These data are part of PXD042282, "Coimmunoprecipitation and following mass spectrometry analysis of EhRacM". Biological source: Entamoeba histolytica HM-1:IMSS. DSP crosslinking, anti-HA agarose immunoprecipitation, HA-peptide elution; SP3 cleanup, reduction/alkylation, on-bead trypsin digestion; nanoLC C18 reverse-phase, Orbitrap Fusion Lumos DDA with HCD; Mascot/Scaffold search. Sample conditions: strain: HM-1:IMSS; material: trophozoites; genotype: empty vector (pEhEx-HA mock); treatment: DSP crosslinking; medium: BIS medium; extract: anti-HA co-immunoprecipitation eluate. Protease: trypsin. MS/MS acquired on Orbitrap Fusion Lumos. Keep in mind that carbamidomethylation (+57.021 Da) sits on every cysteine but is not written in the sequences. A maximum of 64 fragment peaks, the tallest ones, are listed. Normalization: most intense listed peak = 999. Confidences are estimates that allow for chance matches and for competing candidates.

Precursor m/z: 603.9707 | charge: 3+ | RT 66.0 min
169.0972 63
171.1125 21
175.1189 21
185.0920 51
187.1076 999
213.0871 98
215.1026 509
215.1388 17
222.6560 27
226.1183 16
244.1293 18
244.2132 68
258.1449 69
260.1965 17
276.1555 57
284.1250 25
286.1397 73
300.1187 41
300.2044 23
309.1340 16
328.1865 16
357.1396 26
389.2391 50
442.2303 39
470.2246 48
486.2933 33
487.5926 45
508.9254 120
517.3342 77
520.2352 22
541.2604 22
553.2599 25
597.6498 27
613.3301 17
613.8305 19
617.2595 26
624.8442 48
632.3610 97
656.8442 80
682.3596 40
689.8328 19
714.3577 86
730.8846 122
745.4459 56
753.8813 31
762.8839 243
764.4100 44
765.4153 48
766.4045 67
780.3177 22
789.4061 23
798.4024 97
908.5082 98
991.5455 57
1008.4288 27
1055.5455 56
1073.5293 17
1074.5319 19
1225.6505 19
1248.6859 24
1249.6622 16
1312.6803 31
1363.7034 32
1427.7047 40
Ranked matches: {"DVAPDSGLM[+15.9949]YIDKLEK": "99%"}
Modifications: oxidation on M9
Elemental formula: C79H128N18O28S
Calculated mass: 1808.8866 Da
Share of listed intensity explained: 85%
Species: Entamoeba histolytica
Assignments:
- internal-AP, 169.0972
- internal-VA, 171.1125
- internal-PD-CO, 185.0920
- a2+, 187.1076
- internal-PD, 213.0871
- b2+, 215.1026
- internal-DK, 244.1293
- a3+, 258.1449
- y2+, 276.1555
- internal-APD, 284.1250
- b3+, 286.1397
- internal-PDS, 300.1187
- internal-PDSG, 357.1396
- y3+, 389.2391
- internal-PDSGL, 470.2246
- y13+++, 508.9254
- y4+, 517.3342
- y10++, 613.3301
- y10++ 13C, 613.8305
- internal-PDSGLM[+15.9949], 617.2595
- y11-CH4SO++, 624.8442
- y5+, 632.3610
- y11++, 656.8442
- y12-CH4SO++, 682.3596
- y12++, 714.3577
- y13-CH4SO++, 730.8846
- y6+, 745.4459
- y13-H2O++, 753.8813
- y13++, 762.8839
- y14-CH4SO++, 766.4045
- y14++, 798.4024
- y7+, 908.5082
- y8-CH4SO+, 991.5455
- y8+, 1055.5455
- y10+, 1225.6505
- y11-CH4SO+, 1248.6859
- y11+, 1312.6803
- y12-CH4SO+, 1363.7034
- y12+, 1427.7047